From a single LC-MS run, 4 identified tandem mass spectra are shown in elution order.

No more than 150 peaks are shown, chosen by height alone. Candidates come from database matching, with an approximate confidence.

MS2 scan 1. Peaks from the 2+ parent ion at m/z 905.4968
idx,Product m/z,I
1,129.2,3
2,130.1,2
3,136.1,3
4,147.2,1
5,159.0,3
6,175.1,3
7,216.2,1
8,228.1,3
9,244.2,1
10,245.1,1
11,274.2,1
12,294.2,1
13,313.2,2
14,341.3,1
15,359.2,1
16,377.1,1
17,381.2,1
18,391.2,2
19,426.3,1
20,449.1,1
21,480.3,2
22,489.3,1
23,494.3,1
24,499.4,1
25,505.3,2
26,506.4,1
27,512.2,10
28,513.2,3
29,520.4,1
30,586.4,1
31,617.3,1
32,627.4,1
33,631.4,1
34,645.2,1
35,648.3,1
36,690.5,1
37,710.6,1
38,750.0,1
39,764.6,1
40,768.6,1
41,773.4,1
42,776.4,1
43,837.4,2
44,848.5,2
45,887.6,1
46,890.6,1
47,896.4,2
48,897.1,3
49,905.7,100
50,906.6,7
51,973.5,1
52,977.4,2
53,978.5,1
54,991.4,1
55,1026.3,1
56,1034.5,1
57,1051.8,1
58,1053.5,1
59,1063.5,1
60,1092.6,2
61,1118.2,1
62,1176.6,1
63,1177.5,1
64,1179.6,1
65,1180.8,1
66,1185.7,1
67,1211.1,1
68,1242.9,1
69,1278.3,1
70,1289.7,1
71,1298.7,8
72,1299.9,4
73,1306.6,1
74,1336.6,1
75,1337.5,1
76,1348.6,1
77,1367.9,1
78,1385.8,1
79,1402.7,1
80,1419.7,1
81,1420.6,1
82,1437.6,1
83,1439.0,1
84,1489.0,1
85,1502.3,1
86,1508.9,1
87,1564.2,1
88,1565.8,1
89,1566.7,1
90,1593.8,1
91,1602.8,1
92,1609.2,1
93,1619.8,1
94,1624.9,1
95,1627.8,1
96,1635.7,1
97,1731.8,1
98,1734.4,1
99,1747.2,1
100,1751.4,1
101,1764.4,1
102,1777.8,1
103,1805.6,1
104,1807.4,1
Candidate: VQYLLLSRPIDYSSR
Estimated probability: 99%
Fragment assignments:
136.1 imm(Y)
175.1 y1
228.1 b2
391.2 b3
494.3 y4-H2O
512.2 y4
513.2 y4 iso1
617.3 b5
710.6 y12^2
837.4 y7
896.4 p-H2O^2
973.5 b8
1053.5 b9-NH3
1063.5 y9-NH3
1176.6 y10-NH3
1177.5 y10-NH3 iso1
1289.7 y11-NH3
1298.7 b11
1299.9 b11 iso1
1306.6 y11
1402.7 y12-NH3
1419.7 y12
1420.6 y12 iso1
1565.8 y13-NH3
1566.7 y13-NH3 iso1
1635.7 b14

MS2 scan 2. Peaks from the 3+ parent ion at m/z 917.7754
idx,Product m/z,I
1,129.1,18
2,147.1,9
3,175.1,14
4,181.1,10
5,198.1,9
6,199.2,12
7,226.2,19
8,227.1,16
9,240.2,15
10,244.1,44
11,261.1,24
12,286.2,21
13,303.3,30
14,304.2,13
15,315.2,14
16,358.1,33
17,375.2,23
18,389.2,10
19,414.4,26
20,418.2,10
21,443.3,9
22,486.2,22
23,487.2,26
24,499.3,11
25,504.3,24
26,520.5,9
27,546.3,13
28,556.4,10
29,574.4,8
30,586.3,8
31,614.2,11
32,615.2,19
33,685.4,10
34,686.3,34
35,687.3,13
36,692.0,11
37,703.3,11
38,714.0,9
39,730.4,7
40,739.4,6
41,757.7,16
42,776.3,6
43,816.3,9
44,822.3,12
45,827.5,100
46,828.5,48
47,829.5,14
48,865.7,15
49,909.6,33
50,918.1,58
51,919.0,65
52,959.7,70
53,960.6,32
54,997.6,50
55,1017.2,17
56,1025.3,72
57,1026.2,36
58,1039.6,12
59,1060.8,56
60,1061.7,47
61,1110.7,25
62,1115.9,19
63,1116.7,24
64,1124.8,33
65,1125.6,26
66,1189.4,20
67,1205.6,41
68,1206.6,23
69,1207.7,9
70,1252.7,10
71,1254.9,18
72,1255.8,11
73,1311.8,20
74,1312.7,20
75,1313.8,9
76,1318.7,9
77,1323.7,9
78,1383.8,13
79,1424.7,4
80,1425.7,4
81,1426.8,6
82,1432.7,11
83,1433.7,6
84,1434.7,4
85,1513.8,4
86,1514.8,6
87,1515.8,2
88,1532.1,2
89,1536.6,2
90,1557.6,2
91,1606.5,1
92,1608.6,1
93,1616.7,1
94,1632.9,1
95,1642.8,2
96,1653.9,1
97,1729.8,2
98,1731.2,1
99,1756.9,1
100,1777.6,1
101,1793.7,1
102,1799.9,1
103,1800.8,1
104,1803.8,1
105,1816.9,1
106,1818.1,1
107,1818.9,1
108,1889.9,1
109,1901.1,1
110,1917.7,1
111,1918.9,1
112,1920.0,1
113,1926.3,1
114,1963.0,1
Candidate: QDMEQAMTSSEMANSLGLPALKDRK
Estimated probability: 99%
Fragment assignments:
129.1 y1-H2O
147.1 y1
244.1 b2
286.2 y2-NH3
303.3 y2
358.1 b3-NH3
375.2 b3
414.4 y7^2
418.2 y3
486.2 b4-H2O
487.2 b4-NH3
499.3 y9^2 or y14-H2O^3
504.3 b4
546.3 y4
614.2 b5-H2O
615.2 b5-NH3
685.4 b12^2 or b6-H2O
686.3 b6-NH3
687.3 b6-NH3 iso1
692.0 y13^2
703.3 b6
730.4 y6
757.7 y14^2
816.3 b7-H2O
822.3 y15^2
827.5 y7
828.5 y7 iso1
865.7 y16^2
959.7 y18^2
997.6 y9
1025.3 y19^2
1060.8 y20^2
1110.7 y10
1124.8 y21^2
1189.4 y22^2
1254.9 y23^2
1311.8 y12
1312.7 y12 iso1
1513.8 y14

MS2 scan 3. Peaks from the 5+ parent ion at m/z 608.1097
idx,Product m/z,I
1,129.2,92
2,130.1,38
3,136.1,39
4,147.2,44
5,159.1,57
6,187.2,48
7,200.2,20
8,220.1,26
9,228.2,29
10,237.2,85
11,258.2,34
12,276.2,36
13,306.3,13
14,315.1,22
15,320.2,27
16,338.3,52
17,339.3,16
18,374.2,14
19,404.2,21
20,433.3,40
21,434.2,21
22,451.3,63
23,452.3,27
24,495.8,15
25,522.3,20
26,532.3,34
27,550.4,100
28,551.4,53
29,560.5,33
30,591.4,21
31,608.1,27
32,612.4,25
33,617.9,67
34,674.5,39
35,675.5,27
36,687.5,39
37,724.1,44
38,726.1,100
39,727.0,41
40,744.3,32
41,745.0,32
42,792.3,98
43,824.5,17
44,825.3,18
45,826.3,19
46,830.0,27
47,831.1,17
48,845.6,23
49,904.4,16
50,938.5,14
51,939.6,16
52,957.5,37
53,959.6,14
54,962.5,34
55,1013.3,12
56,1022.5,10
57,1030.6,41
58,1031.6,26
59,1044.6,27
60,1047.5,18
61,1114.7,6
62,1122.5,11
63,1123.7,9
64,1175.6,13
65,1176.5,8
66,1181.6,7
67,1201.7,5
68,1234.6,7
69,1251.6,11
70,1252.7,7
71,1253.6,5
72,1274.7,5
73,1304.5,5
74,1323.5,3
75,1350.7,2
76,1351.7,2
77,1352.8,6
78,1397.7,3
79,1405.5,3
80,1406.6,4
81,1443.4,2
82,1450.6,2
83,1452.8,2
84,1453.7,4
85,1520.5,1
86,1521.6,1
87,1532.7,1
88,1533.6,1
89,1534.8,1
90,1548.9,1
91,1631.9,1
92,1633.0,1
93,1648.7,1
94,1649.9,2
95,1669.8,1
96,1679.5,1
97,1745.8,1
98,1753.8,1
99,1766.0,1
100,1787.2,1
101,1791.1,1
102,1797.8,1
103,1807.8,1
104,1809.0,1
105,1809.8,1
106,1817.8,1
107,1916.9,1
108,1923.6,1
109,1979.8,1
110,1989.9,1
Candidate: VHTIVISVQHDEEVCLDEMRDALKEK
Estimated probability: 90%
Fragment assignments:
129.2 y1-H2O
147.2 y1
237.2 b2
258.2 y2-H2O
276.2 y2
320.2 b3-H2O
338.3 b3
404.2 y3
433.3 b4-H2O
451.3 b4
495.8 y8^2
522.3 a5
532.3 b5-H2O
550.4 b5
560.5 y14^3 or y9^2
617.9 y10^2
674.5 y11^2
687.5 y17^3
726.1 y12^2
744.3 b13^2
792.3 y20^3
830.0 y21^3
845.6 b15^2
904.4 y15^2
959.6 b17^2 or b9-H2O
1030.6 y17^2
1114.7 b10
1201.7 a11
1234.6 y10
1251.6 b22-H2O^2
1350.7 y23^2
1807.8 y15

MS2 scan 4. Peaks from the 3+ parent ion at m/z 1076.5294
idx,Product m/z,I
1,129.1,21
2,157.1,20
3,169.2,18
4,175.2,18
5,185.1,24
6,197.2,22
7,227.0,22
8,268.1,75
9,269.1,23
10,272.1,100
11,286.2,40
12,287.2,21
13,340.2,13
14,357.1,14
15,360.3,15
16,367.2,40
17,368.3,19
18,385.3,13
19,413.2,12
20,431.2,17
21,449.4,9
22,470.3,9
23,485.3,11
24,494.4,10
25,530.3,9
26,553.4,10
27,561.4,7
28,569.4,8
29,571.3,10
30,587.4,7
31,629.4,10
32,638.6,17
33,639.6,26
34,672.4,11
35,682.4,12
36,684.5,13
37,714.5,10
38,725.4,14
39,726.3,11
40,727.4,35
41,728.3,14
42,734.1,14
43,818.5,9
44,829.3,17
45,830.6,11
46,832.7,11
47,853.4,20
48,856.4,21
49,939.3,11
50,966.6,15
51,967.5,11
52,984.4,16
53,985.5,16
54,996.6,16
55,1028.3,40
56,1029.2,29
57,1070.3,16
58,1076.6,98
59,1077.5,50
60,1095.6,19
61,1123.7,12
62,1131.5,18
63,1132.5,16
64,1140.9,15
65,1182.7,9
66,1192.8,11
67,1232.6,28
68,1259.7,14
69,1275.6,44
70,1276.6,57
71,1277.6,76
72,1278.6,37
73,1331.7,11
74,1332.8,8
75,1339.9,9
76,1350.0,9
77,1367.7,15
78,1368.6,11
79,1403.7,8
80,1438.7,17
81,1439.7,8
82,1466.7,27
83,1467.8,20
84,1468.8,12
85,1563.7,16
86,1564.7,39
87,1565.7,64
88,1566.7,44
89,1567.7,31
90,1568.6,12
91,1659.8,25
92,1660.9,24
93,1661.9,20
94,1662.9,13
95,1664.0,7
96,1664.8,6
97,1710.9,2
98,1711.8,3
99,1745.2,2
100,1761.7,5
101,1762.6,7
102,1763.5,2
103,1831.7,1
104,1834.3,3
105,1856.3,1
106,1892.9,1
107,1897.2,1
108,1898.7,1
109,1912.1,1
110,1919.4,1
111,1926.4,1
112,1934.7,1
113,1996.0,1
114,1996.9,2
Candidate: REYYIQLESGQVPVYAVTFQEPENDPR
Estimated probability: 99%
Fragment assignments:
129.1 a1
157.1 y1-H2O
175.2 y1
268.1 b2-H2O
272.1 y2
286.2 b2
431.2 b3-H2O
684.5 b11^2
725.4 b5
727.4 y6
728.3 y6 iso1
734.1 b12^2
853.4 b6
856.4 y7
966.6 b7
984.4 y8
1095.6 b8
1131.5 y9
1132.5 y9 iso1
1182.7 b9
1232.6 y10
1331.7 y11
1332.8 y11 iso1
1367.7 b11
1368.6 b11 iso1
1438.7 a12
1466.7 b12
1467.8 b12 iso1
1563.7 b13
1565.7 y13
1566.7 y13 iso1
1664.8 y14
1761.7 y15
1996.0 b17
1996.9 b17 iso1

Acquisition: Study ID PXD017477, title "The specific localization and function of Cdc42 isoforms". The sample material stems from Homo sapiens. Recorded for this sample: strain: HEK; material: cell lysate; extract: GFP-Trap immunoprecipitation, on-bead trypsin/LysC digest; time: 2 days after transfection. The protein sample was treated with trypsin for digestion. The instrument in this experiment was Orbitrap Fusion; ions were fragmented by HCD. Fragment tolerance: 0.5 m/z.